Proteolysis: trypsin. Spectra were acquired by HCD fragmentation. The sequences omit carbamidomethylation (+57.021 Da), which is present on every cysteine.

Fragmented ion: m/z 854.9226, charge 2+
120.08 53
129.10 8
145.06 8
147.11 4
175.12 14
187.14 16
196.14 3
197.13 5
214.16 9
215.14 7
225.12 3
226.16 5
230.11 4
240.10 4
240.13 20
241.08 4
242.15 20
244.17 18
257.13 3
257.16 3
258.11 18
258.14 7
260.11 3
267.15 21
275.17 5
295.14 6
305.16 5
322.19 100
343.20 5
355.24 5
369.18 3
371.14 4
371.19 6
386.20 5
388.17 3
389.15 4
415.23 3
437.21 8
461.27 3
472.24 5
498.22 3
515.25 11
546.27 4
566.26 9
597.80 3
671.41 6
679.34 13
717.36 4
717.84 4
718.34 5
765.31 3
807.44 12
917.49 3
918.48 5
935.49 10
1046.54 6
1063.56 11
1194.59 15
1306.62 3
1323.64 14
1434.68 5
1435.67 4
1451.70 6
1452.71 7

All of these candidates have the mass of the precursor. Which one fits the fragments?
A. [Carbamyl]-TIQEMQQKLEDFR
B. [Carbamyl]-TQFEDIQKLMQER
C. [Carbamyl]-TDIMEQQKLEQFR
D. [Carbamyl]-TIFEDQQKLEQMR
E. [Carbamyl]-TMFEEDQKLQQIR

Candidate A: [Carbamyl]-TIQEMQQKLEDFR. The b and y ions that match come to 16 for A, 2 for B, 3 for C, 4 for D and 2 for E.

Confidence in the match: 0.99
Fragment annotation: 120.08 Imm-F, 145.06 b1, 175.12 y1, 214.16 int. IQ-CO, 230.11 int. QE-CO, 240.10 int. QE-H2O, 240.13 b2-H2O, 242.15 int. IQ, 257.13 int. QQ, 257.16 int. QK, 258.11 int. QE, 258.14 b2, 260.11 int. MQ, 305.16 y2-NH3, 322.19 y2, 369.18 b3-NH3, 371.14 int. QEM-H2O, 371.19 int. IQE, 386.20 b3, 389.15 int. QEM, 437.21 y3, 498.22 b4-NH3, 515.25 b4, 566.26 y4, 597.80 y9(2+), 679.34 y5, 717.36 y11-H2O(2+), 717.84 y11-NH3(2+), 807.44 y6, 917.49 y7-H2O, 918.48 y7-NH3, 935.49 y7, 1046.54 y8-NH3, 1063.56 y8, 1194.59 y9, 1306.62 y10-NH3, 1323.64 y10, 1434.68 y11-NH3, 1451.70 y11, 1452.71 y11 M+1